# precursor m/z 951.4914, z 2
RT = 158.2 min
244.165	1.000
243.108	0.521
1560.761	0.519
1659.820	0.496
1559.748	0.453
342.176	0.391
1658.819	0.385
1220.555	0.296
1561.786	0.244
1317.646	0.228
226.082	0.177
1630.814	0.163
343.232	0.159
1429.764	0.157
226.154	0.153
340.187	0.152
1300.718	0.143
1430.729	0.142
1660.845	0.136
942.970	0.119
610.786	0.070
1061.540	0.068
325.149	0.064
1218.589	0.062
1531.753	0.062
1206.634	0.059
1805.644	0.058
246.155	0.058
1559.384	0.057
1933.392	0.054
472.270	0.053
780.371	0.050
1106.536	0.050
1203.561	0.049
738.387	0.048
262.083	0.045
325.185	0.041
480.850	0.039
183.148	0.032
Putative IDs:
  NQVMEGLLQANPIEVPK + a sodium ion in place of a proton (+21.982 Da) (site open), 90%
Protein match: Trigger factor (tig, Q9I2U2)
Residues: 288-304
Neutral mass: 1900.968 Da
Fragment ions: 244.165 y2, 243.108 b2, 1560.761 b14 isotope, 1659.820 b15 isotope, 1559.748 b14, 342.176 b3, 1658.819 b15, 1220.555 b11, 1317.646 b12, 226.082 b2-17, 1630.814 a15, 343.232 y3, 1429.764 y13, 226.154 y2-18, 340.187 int. PIE, 1430.729 b13, 942.970 precursor-17^2+, 325.149 b3-17, 1531.753 a14, 472.270 y4, 1106.536 b10, 1203.561 b11-17, 325.185 int. NPI

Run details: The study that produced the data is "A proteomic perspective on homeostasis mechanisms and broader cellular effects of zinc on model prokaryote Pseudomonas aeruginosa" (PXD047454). Taxon: Pseudomonas aeruginosa PAO1. Experimental condition: material: cells; medium: M9 minimal medium; time: 16 h (mid-log phase). Proteins were digested with trypsin. MS instrument: Q Exactive.